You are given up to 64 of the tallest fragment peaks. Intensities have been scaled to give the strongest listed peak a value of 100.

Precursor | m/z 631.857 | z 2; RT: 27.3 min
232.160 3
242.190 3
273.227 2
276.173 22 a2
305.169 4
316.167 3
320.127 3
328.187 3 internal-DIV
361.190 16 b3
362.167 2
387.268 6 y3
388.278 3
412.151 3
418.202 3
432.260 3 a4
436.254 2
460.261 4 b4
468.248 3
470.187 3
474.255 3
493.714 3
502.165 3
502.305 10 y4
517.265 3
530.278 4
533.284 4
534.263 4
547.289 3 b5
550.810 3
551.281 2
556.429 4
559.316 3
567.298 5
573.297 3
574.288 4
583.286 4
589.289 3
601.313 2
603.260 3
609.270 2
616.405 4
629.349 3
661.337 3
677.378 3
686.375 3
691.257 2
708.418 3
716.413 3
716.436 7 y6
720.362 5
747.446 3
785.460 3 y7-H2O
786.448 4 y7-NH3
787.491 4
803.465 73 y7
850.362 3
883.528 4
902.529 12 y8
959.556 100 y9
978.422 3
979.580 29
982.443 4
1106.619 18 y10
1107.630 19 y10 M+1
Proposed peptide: (+57.02)-VFGVSTLDIVR - 0.90
PTMs: carbamidomethylation on the N-terminus | Elemental formula: C57H95N15O17 | Matched intensity: 63% | Precursor neutral mass: 1261.699 Da

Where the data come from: For digestion, trypsin was used. MS used: timsTOF Pro.